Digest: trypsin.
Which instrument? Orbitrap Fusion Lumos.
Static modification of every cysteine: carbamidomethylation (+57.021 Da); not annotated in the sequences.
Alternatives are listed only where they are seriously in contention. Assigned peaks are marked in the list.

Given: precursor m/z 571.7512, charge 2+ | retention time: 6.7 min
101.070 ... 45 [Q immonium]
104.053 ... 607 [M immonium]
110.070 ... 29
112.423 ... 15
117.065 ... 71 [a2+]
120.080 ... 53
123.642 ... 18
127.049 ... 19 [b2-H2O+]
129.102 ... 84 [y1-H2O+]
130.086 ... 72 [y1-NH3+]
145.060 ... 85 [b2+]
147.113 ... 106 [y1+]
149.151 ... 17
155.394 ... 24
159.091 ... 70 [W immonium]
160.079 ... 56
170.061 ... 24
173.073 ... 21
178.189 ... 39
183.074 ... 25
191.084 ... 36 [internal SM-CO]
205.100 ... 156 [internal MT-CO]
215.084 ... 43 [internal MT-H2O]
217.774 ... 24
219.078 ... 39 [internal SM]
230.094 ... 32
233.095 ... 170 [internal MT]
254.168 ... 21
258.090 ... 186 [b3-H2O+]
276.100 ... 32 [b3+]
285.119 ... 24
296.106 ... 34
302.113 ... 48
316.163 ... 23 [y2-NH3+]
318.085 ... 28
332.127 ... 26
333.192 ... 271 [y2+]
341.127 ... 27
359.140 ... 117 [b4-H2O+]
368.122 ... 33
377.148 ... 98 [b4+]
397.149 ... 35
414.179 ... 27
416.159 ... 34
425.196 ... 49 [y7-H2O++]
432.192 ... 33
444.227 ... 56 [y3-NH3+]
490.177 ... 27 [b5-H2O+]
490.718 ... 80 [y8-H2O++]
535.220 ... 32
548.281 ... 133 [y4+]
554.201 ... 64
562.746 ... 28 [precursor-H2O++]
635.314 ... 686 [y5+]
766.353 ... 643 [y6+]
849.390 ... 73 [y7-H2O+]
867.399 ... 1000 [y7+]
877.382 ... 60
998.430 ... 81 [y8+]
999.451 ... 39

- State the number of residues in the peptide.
  It has 10 residues.

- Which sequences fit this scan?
  1) GSMTMSSQWK, probability 0.99

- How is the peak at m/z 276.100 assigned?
  Ion b3+ is the peak at m/z 276.100: the first 3 residues (GSM), charge 1+.